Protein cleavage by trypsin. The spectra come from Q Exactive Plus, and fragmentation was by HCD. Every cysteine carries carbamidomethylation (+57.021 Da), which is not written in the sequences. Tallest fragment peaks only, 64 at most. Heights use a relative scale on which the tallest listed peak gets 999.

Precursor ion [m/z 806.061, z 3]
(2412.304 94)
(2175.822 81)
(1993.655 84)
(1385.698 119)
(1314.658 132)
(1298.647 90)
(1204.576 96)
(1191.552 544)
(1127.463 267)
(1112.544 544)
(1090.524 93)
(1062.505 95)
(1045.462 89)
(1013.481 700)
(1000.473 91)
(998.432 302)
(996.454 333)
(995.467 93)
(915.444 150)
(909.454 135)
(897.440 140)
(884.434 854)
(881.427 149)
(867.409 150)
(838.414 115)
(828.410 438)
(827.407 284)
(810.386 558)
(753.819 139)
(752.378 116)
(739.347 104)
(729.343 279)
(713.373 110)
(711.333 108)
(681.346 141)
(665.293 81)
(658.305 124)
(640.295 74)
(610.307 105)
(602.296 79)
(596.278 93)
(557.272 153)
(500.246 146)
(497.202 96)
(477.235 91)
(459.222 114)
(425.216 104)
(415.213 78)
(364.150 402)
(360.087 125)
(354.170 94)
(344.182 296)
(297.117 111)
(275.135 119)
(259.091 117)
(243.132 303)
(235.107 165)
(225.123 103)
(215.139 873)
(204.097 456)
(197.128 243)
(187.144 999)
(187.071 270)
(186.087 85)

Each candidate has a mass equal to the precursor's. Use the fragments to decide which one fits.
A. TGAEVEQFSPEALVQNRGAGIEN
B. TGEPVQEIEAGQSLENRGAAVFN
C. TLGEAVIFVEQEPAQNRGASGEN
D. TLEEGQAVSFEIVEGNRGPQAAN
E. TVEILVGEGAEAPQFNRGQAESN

Answer: D

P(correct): 99%
Peak labels:
186.087,y2-18
187.071,y2-17
187.144,a2
197.128,b2-18
204.097,y2
215.139,b2
225.123,LE-18 internal
235.107,SF internal
243.132,LE internal
259.091,EE internal
275.135,y3
344.182,b3
364.150,SFE internal
477.235,SFEI internal
500.246,y5
557.272,y6
640.295,b6-18
658.305,b6
711.333,b7-18
713.373,y7
729.343,b7
827.407,y8
828.410,b8
867.409,y9-17
884.434,y9
897.440,b9-18
915.444,b9
995.467,y10-18
996.454,y10-17
1013.481,y10
1062.505,b10
1112.544,y11
1191.552,b11
1385.698,b13-18